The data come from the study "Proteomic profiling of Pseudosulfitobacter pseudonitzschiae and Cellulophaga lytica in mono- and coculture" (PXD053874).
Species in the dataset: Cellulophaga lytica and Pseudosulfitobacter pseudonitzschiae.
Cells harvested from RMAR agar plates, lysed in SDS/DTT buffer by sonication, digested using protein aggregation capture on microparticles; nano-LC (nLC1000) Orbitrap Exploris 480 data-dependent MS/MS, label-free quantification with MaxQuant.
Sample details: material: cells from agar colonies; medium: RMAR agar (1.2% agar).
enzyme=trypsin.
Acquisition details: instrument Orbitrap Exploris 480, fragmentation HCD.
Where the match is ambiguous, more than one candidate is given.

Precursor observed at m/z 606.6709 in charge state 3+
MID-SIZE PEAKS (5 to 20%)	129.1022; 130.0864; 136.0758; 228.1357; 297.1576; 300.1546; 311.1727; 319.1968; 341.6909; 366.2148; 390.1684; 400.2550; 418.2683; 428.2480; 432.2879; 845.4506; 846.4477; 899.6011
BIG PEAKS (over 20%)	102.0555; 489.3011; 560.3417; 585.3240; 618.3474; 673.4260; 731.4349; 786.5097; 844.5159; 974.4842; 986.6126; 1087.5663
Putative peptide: KLDDIPYELIGELATK, 0.99
Modifications: none; Monoisotopic mass: 1816.9822 Da; Error: +4.7 ppm; Explained intensity: 59%; From protein: YdhG-like domain-containing protein (Celly_1756, F0RBF8); Organism: Cellulophaga lytica
Identified fragments:
* 102.0555 = Imm-E
* 129.1022 = y1-H2O
* 130.0864 = y1-NH3
* 136.0758 = Imm-Y
* 300.1546 = internal IGE
* 319.1968 = y3
* 341.6909 = b6++
* 366.2148 = y7++
* 390.1684 = internal PYE
* 432.2879 = y4
* 585.3240 = b5
* 618.3474 = y6
* 731.4349 = y7
* 844.5159 = y8
* 845.4506 = b7
* 974.4842 = b8
* 1087.5663 = b9
Probably co-isolated: AGVSLLIAALSAK (2+, m/z 607.38): b3 228.1357, y4 418.2683, b5 428.2480, y5 489.3011, y6 560.3417, y7 673.4260, y8 786.5097